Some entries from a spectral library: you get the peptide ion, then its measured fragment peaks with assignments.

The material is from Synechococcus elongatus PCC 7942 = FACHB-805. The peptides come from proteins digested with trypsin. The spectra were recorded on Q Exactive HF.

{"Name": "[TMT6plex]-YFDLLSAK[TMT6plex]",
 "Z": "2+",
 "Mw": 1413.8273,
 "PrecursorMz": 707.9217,
 "mz": [120.081, 136.076, 155.082, 173.150, 175.119, 176.160, 186.153, 188.160, 230.170, 248.181, 365.239, 376.276, 393.234, 447.313, 512.308, 534.345, 540.302, 583.344, 623.324, 647.429, 655.329, 736.409, 737.412, 740.417, 760.513, 768.413, 807.445, 808.448, 853.502, 875.540, 881.497, 950.517, 968.530, 1021.555, 1022.611, 1043.520, 1185.673, 1256.710, 1257.710, 1260.719],
 "height": [6, 5, 4, 5, 7, 7, 4, 8, 100, 11, 19, 27, 28, 16, 5, 30, 12, 3, 4, 14, 71, 4, 4, 3, 20, 25, 4, 5, 3, 8, 15, 4, 9, 3, 10, 3, 5, 7, 17, 9],
 "annotation": ["Imm-F", "Imm-Y", "", "", "", "", "", "", "whole tag", "", "a1", "y1", "b1", "y2", "a2", "y3", "b2", "", "", "y4", "b3", "", "", "a4", "y5", "b4", "", "", "a5", "y6", "b5", "b6-H2O", "b6", "b7-H2O", "y7", "", "", "", "", ""]}
Confidence: very high

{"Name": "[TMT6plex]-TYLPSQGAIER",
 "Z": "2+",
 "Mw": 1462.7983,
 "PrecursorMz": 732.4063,
 "mz": [112.087, 116.071, 136.076, 158.092, 173.150, 175.119, 176.160, 188.160, 226.119, 230.170, 248.181, 269.124, 287.135, 287.192, 295.140, 303.223, 304.162, 313.151, 331.218, 441.209, 450.255, 466.286, 476.271, 488.769, 494.281, 545.304, 579.371, 607.365, 710.389, 723.405, 840.421, 857.448, 970.531, 976.531, 1047.568, 1133.595, 1234.642, 1289.677, 1305.680, 1306.680],
 "height": [12, 10, 10, 14, 9, 100, 14, 12, 9, 87, 12, 9, 14, 13, 9, 28, 8, 11, 62, 11, 9, 19, 9, 24, 78, 11, 20, 90, 9, 9, 12, 90, 20, 12, 22, 30, 21, 8, 32, 71],
 "annotation": ["Imm-R-NH3", "", "Imm-Y", "y1-NH3", "", "y1", "", "", "", "whole tag", "", "", "y2-NH3", "", "internal-PSQ-H2O", "a1", "y2", "internal-PSQ", "b1", "internal-PSQGA", "", "a2", "b2-H2O", "", "b2", "y5", "a3", "b3", "", "precursor-H2O^2", "y8-NH3", "y8", "y9", "b7", "b8", "y10", "", "", "", ""]}
Confidence: very high

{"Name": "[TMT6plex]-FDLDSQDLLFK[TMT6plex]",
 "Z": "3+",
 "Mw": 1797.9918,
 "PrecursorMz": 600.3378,
 "mz": [120.081, 136.076, 175.119, 176.160, 185.056, 188.160, 198.087, 199.181, 200.067, 201.124, 211.302, 216.098, 227.066, 229.118, 230.170, 244.093, 248.181, 314.098, 331.125, 376.276, 377.239, 403.716, 492.266, 508.233, 523.345, 603.388, 605.350, 636.428, 720.377, 728.414, 749.513, 789.398, 807.409, 820.980, 821.480, 864.539, 935.469, 1033.470, 1050.495, 1163.578],
 "height": [20, 11, 8, 3, 4, 3, 3, 3, 9, 8, 5, 8, 5, 4, 44, 8, 8, 12, 8, 63, 8, 4, 41, 4, 100, 4, 26, 34, 66, 3, 5, 6, 12, 6, 8, 3, 5, 4, 54, 3],
 "annotation": ["Imm-F", "", "", "", "", "", "internal-SQ-H2O", "", "", "internal-DL-CO", "", "internal-SQ", "", "internal-DL", "whole tag", "internal-QD", "", "", "internal-DSQ", "y1", "b1", "", "b2", "", "y2", "", "b3", "y3", "b4", "", "y4", "b5-H2O", "b5", "", "", "y5", "b6", "b7-NH3", "b7", "b8"]}
Confidence: very high

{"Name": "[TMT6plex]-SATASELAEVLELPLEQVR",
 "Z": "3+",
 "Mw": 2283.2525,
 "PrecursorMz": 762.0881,
 "mz": [110.072, 112.113, 120.081, 136.076, 175.119, 183.149, 185.129, 201.087, 211.144, 215.139, 229.167, 230.170, 243.134, 248.181, 340.187, 342.251, 345.197, 376.276, 379.698, 441.320, 445.245, 480.764, 491.303, 542.368, 560.324, 638.371, 647.357, 677.436, 705.431, 741.426, 773.383, 776.399, 829.927, 854.510, 862.526, 889.483, 960.521, 983.552, 1089.563, 1096.637],
 "height": [13, 10, 31, 54, 39, 43, 10, 22, 33, 12, 13, 78, 12, 50, 14, 26, 24, 58, 21, 20, 29, 25, 24, 30, 17, 26, 12, 11, 22, 64, 16, 100, 15, 22, 13, 27, 15, 22, 27, 19],
 "annotation": ["", "", "", "", "y1", "", "", "", "", "", "", "whole tag", "", "", "internal-ELP", "", "", "", "", "", "", "", "", "", "b4", "", "b5", "", "", "y6", "", "b6", "", "y7", "", "b7", "b8", "y8", "b9", "y9"]}
Confidence: very high

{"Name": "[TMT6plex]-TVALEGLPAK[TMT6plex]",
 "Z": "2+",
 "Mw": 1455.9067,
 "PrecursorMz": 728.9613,
 "mz": [110.072, 112.087, 120.081, 136.076, 158.093, 173.150, 175.119, 176.160, 183.149, 188.160, 230.170, 248.181, 290.146, 303.223, 330.234, 331.218, 358.229, 376.276, 402.291, 430.286, 445.261, 447.313, 460.753, 473.328, 478.256, 501.323, 544.366, 564.335, 592.329, 614.407, 631.361, 691.398, 714.471, 743.450, 800.472, 819.456, 843.513, 885.561, 913.557, 948.503],
 "height": [11, 6, 19, 12, 10, 7, 63, 13, 6, 12, 100, 20, 53, 8, 12, 23, 17, 27, 6, 17, 14, 7, 6, 6, 12, 25, 49, 6, 17, 12, 6, 11, 11, 11, 22, 6, 7, 7, 12, 8],
 "annotation": ["", "", "", "", "", "", "", "", "", "", "whole tag", "", "", "a1", "", "b1", "", "y1", "a2", "b2", "", "y2", "", "a3", "", "b3", "y3", "", "", "b4", "", "", "y5", "b5", "b6", "", "y6", "a7", "b7", ""]}
Confidence: very high